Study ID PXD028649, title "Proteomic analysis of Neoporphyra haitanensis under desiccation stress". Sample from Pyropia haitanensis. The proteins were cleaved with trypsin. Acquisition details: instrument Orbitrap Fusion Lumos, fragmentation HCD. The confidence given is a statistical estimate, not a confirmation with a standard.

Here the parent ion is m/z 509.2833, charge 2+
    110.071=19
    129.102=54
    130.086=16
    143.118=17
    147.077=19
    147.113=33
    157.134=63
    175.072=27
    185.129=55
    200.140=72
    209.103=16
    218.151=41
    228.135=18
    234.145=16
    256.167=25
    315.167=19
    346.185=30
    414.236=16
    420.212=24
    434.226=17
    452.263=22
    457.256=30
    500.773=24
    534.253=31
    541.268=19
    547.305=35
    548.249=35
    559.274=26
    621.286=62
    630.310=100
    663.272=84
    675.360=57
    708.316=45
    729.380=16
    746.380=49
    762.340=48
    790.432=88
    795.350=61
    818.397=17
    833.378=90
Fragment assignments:
147.113  y1
234.145  y2
434.226  y4
547.305  y5
790.432  y7
452.263  y8++
228.135  b2
129.102  y1-H2O
130.086  y1-NH3
209.103  y4-NH3++
200.140  a2
315.167  a3
500.773  p-NH3++
Best match: NLDKLEASK
Conf.: confident
Lower-ranked matches: nothing close
Modified residues: none
Chemical formula: C43H76N12O16
Theoretical neutral mass: 1016.5502 Da
Error: +1.8 ppm
Share of listed intensity explained: 28%
Cleavages seen: 6 of 8
Observed mass: 1016.552 Da
Residues whose order the peaks leave open: D3-K4, E6-A7
Likely also present: ALAVDSDGNR/2 at m/z 509.25, with b2 185.129, b3 256.167, y3 346.185, y6 663.272, y7 762.340, y8 833.378